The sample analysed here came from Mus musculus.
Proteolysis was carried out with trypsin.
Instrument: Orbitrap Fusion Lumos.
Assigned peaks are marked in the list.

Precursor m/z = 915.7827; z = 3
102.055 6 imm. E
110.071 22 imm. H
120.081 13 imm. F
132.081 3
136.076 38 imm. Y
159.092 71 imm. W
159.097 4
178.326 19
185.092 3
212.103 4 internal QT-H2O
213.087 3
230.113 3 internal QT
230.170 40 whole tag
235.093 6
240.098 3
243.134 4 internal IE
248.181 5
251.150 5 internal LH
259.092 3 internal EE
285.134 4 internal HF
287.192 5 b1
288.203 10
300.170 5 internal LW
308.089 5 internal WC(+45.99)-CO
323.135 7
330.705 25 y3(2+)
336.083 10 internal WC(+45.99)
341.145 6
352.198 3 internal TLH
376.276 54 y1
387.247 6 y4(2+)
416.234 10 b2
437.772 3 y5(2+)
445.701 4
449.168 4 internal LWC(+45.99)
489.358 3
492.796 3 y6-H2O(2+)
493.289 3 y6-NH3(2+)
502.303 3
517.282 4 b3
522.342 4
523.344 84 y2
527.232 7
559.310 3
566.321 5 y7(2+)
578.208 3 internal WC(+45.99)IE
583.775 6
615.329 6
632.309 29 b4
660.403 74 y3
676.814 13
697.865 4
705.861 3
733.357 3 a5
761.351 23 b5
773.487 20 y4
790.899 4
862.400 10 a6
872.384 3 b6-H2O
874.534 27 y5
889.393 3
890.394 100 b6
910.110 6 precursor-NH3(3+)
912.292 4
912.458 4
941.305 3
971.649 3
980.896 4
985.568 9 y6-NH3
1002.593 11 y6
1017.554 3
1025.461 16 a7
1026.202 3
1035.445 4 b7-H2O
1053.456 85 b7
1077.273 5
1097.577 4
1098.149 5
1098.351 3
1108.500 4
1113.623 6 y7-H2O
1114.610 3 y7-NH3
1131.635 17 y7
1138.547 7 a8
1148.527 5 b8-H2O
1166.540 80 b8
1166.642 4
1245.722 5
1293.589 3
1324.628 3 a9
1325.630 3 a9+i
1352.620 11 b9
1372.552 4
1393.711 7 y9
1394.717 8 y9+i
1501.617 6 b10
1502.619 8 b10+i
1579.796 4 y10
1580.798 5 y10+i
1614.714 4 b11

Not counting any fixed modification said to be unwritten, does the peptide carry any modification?
Yes, report a TMT 6/10/11-plex tag on the N-terminus, methylthio (MMTS) blocking on C10 and a TMT 6/10/11-plex tag on K18.

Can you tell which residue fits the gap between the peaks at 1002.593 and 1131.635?
Spacing 129.042 -> glutamate (E), residue mass 129.043.

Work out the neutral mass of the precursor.
Mass (neutral) 2744.326 Da, computed as (m/z − 1.00728) × 3.

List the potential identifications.
1) (+229.16)-GETDEEYLWC(+45.99)IEQTLHFK(+229.16), probability 99%

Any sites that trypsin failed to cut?
No missed cleavages.

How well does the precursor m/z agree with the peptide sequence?
The m/z calculates to 915.7817, so the error is +1.1 ppm.

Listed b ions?
b1, b2, b3, b4, b5, b6, b7, b8, b9, b10 and b11.